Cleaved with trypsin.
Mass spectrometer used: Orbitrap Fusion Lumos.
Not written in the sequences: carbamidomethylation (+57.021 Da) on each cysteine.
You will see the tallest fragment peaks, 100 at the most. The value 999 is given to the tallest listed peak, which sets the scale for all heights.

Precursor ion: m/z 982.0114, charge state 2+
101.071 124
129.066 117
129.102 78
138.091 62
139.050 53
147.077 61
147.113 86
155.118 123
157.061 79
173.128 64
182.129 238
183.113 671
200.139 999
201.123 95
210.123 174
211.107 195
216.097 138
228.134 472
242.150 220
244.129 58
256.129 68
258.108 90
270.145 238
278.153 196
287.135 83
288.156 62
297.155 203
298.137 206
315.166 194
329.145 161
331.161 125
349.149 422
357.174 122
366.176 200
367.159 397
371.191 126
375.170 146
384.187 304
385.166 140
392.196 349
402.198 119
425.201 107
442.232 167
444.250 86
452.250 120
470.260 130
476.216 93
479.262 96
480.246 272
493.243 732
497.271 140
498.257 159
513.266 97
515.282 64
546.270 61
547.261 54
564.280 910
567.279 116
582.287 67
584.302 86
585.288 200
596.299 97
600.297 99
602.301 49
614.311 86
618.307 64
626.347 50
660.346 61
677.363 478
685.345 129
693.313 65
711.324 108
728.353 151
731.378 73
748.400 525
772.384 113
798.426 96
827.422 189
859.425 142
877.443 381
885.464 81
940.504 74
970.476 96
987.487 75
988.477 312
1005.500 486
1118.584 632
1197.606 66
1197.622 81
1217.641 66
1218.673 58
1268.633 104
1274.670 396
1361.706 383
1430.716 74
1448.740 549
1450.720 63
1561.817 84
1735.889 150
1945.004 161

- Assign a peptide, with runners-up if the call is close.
  * QVSSLSSGVIQEALATNMK: 0.99

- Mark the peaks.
  * 101.07 = a1
* 129.10 = y1-H2O
* 147.11 = y1
* 173.13 = SL-CO internal
* 183.11 = SL-H2O internal
* 200.14 = a2
* 201.12 = SL internal
* 210.12 = b2-H2O
* 211.11 = b2-NH3
* 216.10 = TN internal
* 228.13 = b2
* 242.15 = IQ internal
* 244.13 = SGV internal
* 258.11 = QE internal
* 270.15 = SSL-H2O internal
* 278.15 = y2
* 287.14 = ATN internal
* 288.16 = SSL internal
* 297.16 = b3-H2O
* 298.14 = b3-NH3
* 315.17 = b3
* 329.15 = QEA internal
* 331.16 = SSGV internal
* 371.19 = IQE internal
* 375.17 = y3-NH3
* 384.19 = b4-H2O
* 385.17 = b4-NH3
* 392.20 = y3
* 402.20 = b4
* 442.23 = IQEA internal
* 470.26 = VIQE internal
* 476.22 = y4-NH3
* 493.24 = y4
* 497.27 = b5-H2O
* 498.26 = b5-NH3
* 515.28 = b5
* 546.27 = y5-H2O
* 564.28 = y5
* 584.30 = b6-H2O
* 585.29 = b6-NH3
* 677.36 = y6
* 728.35 = b8-H2O
* 731.38 = y7-NH3
* 748.40 = y7
* 827.42 = b9-H2O
* 859.43 = y8-H2O
* 877.44 = y8
* 940.50 = b10-H2O
* 987.49 = y9-H2O
* 988.48 = y9-NH3
* 1005.50 = y9
* 1118.58 = y10
* 1197.61 = b12-H2O
* 1274.67 = y12
* 1361.71 = y13
* 1430.72 = y14-H2O
* 1448.74 = y14
* 1561.82 = y15
* 1735.89 = y17